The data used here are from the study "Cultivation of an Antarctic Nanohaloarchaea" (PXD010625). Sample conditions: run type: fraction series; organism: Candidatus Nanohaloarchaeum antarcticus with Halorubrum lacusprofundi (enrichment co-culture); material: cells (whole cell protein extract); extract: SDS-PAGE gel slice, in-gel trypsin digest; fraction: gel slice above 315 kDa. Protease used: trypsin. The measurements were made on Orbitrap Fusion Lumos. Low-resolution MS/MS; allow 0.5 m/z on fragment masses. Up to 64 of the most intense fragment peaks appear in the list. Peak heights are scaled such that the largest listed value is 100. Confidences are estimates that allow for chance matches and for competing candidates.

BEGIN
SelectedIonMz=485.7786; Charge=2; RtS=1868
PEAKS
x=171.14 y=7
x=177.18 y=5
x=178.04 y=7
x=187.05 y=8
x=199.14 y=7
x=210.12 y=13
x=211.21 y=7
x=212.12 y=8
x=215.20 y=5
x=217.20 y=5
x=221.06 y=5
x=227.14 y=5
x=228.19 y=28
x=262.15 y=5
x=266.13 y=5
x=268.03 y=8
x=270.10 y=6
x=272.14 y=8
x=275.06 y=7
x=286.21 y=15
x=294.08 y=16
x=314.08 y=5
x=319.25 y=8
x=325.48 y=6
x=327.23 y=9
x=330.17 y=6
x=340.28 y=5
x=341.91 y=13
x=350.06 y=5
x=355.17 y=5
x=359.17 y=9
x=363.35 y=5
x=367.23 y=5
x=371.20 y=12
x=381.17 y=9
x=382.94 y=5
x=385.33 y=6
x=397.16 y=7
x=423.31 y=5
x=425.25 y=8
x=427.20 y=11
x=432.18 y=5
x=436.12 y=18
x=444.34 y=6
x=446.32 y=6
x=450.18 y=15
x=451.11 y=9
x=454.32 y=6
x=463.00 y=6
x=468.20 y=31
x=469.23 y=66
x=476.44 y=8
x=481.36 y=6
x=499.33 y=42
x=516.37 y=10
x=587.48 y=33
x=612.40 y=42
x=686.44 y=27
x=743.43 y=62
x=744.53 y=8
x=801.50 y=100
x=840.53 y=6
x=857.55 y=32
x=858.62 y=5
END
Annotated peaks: 210.12 (b2-H2O); 228.19 (b2); 272.14 (y2); 359.17 (b3); 371.20 (y3); 454.32 (b4-H2O); 499.33 (y4); 612.40 (y5); 743.43 (y6); 744.53 (y6 M+1); 840.53 (y7-NH3); 857.55 (y7); 858.62 (y7 M+1)
Suggested sequence: LNMIQVPR (0.99)
Formula: C42H75N13O11S
Calculated mass: 969.5430 Da
Error: -0.3 ppm
Bond coverage: 6 of 7